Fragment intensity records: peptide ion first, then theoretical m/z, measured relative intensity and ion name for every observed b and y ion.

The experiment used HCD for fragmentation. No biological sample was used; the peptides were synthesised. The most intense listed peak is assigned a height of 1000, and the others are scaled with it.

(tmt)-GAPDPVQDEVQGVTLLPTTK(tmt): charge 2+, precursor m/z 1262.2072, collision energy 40
287.1917   180 [b1];
358.2288   330 [b2];
376.2757   280 [y1];
455.2816   40 [b3];
477.3234   170 [y2];
570.3085   1000 [b4];
578.3711   50 [y3];
667.3613   70 [b5];
675.4238   940 [y4];
766.4297   150 [b6];
788.5079   150 [y5];
894.4882   90 [b7];
901.5920   50 [y6];
1002.6396   80 [y7];
1009.5152   210 [b8];
1138.5577   180 [b9];
1158.7295   50 [y9];
1237.6262   100 [b10];
1365.6848   30 [b11];
1422.7063   40 [b12]

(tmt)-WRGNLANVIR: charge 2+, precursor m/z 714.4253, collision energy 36
175.1190   1000 [y1];
288.2030   70 [y2];
387.2714   50 [y3];
416.2495   50 [b1];
464.2717   40 [b6 2+];
506.8042   40 [y9 2+];
521.2932   600 [b7 2+];
570.8274   350 [b8 2+];
572.3506   120 [y5];
627.3694   270 [b9 2+];
856.4991   200 [y8];
927.5362   60 [b6];
1041.5791   90 [b7];
1140.6476   120 [b8];
1253.7316   230 [b9]